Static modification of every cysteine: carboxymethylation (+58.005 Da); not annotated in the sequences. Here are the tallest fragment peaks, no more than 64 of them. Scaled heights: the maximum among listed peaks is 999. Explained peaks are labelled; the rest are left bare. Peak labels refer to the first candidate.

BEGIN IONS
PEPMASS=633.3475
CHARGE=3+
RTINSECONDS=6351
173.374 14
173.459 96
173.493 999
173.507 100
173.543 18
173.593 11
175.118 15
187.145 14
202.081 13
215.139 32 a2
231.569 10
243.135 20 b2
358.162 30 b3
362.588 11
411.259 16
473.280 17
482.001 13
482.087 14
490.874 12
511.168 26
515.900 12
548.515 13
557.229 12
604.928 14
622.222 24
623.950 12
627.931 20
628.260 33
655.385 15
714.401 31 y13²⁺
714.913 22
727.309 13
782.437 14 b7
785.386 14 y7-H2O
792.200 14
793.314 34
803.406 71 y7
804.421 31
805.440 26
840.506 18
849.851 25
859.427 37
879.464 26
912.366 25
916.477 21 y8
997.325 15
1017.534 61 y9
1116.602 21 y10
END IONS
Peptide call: IEDLPTLVTLGN(deam)SFLHK (confidence 0.65)
Measured neutral mass: 1897.021 Da

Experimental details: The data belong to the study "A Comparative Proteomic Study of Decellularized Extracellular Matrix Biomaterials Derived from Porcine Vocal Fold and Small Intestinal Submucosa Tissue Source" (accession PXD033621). Biological source: Sus scrofa. Sample conditions: material: small intestinal submucosa; treatment: decellularized (commercial). Protease for the digest: trypsin. The measurements were made on Orbitrap Fusion.